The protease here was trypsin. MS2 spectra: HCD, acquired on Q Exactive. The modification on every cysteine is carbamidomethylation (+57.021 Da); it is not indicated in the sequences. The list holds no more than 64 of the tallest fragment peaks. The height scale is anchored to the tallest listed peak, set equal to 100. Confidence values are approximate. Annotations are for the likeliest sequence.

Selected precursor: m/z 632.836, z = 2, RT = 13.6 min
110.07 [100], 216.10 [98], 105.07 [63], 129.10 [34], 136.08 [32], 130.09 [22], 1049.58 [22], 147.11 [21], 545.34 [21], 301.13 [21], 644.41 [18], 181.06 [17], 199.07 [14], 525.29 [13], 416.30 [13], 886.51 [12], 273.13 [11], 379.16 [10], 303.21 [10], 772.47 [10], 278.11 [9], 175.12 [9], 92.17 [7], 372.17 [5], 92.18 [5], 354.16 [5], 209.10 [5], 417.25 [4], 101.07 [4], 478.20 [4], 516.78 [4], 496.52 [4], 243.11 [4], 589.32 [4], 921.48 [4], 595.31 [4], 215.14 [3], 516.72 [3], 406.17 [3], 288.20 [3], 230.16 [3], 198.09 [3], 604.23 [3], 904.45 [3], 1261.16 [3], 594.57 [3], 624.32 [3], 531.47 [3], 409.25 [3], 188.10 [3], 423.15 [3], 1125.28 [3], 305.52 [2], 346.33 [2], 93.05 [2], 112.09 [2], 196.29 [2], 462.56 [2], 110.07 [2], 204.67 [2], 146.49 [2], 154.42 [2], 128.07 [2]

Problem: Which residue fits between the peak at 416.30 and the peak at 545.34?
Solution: Observed difference: 129.04. Matching residue: glutamate (E). Residue mass: 129.04.

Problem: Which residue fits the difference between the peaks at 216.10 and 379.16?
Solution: The interval measures 163.06 and matches tyrosine (Y), residue mass 163.06.

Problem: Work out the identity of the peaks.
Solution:
y1 147.11
y2 303.21
y3 416.30
y4 545.34
y5 644.41
y6 772.47
y7 886.51
y8 1049.58
y8 2+ 525.29
y9 2+ 589.32
b2 216.10
b3 379.16
y1-H2O 129.10
y1-NH3 130.09
y8-NH3 2+ 516.78
b2-H2O 198.09
b2-NH3 199.07
b5-NH3 604.23
a2 188.10
precursor-NH3 2+ 624.32
int NQ 243.11
int YN 278.11
int QYN 406.17
imm Q 101.07
imm R-NH3 112.09
imm Y 136.08

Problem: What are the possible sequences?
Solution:
* SQYNQVEIRK	99%

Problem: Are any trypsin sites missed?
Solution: 1; cleavage was missed after R9.

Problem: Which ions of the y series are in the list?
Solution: y1, y2, y3, y4, y5, y6, y7, y8 and y9.